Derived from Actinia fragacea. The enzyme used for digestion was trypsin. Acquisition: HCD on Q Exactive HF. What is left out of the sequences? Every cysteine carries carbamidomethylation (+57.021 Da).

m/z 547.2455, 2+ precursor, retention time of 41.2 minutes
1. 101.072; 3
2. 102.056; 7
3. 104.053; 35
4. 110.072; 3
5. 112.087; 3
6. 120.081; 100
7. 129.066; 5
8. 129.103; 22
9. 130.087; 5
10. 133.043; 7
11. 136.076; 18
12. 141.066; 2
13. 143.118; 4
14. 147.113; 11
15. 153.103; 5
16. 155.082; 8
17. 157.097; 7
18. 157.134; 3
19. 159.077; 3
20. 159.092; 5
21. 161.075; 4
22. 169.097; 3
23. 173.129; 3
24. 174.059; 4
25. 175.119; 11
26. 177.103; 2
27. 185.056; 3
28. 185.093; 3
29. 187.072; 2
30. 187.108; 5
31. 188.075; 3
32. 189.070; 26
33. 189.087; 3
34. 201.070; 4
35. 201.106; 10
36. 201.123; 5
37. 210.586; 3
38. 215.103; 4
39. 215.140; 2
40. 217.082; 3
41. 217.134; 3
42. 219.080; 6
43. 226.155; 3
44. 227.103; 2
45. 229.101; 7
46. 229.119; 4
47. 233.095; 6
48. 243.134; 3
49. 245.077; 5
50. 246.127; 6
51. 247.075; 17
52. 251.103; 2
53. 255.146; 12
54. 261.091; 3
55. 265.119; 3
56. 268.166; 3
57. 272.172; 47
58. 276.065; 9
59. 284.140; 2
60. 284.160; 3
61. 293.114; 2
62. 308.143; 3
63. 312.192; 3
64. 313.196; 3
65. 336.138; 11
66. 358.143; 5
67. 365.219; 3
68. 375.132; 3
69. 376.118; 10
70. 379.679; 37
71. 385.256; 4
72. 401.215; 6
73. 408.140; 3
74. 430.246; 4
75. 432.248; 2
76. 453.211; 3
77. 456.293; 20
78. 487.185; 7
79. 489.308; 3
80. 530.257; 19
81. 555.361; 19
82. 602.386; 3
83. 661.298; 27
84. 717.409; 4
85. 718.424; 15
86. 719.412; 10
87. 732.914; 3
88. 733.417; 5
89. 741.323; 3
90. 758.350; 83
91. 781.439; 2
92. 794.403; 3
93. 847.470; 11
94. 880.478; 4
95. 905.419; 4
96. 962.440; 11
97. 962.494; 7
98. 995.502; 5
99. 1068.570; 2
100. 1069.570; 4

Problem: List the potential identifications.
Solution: MGFPMEEPR (confident)

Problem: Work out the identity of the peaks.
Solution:
| m/z | ion |
|---|---|
| 102.06 | imm E |
| 104.05 | imm M |
| 112.09 | imm R-NH3 |
| 120.08 | imm F |
| 161.08 | a2 |
| 175.12 | y1 |
| 189.07 | b2 |
| 201.11 | internal PM-CO |
| 227.10 | internal EP |
| 229.10 | internal PM |
| 233.10 | internal ME-CO |
| 255.15 | y2-NH3 |
| 261.09 | internal ME |
| 272.17 | y2 |
| 308.14 | a3 |
| 336.14 | b3 |
| 358.14 | internal PME |
| 379.68 | y6(2+) |
| 401.22 | y3 |
| 453.21 | y7(2+) |
| 487.19 | internal PMEE |
| 530.26 | y4 |
| 661.30 | y5 |
| 741.32 | y6-NH3 |
| 758.35 | y6 |
| 905.42 | y7 |
| 962.44 | y8 |

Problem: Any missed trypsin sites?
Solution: None present.

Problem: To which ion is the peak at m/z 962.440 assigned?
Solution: That peak, m/z 962.440, is y8: the last 8 residues (GFPMEEPR), charge 1+.